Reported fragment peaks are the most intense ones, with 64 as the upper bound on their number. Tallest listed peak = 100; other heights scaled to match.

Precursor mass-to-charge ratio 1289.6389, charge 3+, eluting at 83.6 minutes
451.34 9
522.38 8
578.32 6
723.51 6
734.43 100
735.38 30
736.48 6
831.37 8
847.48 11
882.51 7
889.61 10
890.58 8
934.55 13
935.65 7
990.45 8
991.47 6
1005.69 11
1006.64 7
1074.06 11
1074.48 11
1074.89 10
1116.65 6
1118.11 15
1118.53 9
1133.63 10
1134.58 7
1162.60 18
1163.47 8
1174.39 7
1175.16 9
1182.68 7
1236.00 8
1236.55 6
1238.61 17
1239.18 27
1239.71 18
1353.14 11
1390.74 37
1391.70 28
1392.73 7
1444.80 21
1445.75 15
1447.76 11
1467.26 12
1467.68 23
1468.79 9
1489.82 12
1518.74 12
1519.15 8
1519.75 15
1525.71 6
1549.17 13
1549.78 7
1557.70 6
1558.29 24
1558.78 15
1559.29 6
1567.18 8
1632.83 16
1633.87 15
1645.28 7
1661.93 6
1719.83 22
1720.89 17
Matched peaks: y1 = 451.34, y2 = 522.38, b3 = 578.32, y4 = 734.43, y4 iso1 = 735.38, y13++ = 831.37, y5 = 847.48, b6 = 889.61, y6 = 934.55, y6 iso1 = 935.65, b7 = 990.45, b7 iso1 = 991.47, y7 = 1005.69, y7 iso1 = 1006.64, y18++ = 1074.06, y8-NH3 = 1116.65, y8 = 1133.63, b9 = 1162.60, b9 iso1 = 1163.47, y22++ = 1238.61, y24++ = 1353.14, b11 = 1390.74, b11 iso1 = 1391.70, y11 = 1444.80, y11 iso1 = 1445.75, b12 = 1447.76, b13 = 1518.74, b29-H2O++ = 1557.70, b14 = 1632.83, b14 iso1 = 1633.87, y30++ = 1645.28, y13 = 1661.93, b15 = 1719.83, b15 iso1 = 1720.89
Possible sequences: {"[TMTpro]-DASPDVTTADIGANSPDATTGC[Carbamidomethyl]PDVQASLPDAK[TMTpro] isolated at M+1": "possible", "[TMTpro]-DASPDVTTADIGANSPDATTGC[Carbamidomethyl]PDVQ[Deamidated]ASLPDAK[TMTpro]": "unlikely", "[TMTpro]-DASPDVTTADIGAN[Deamidated]SPDATTGC[Carbamidomethyl]PDVQASLPDAK[TMTpro]": "unlikely"}

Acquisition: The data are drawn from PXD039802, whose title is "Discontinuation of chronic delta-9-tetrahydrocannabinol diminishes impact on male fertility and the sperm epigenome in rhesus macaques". Organism of origin: Macaca mulatta. The peptides come from proteins digested with trypsin. The data come from Orbitrap Fusion. Low-resolution MS/MS; allow 0.5 m/z on fragment masses.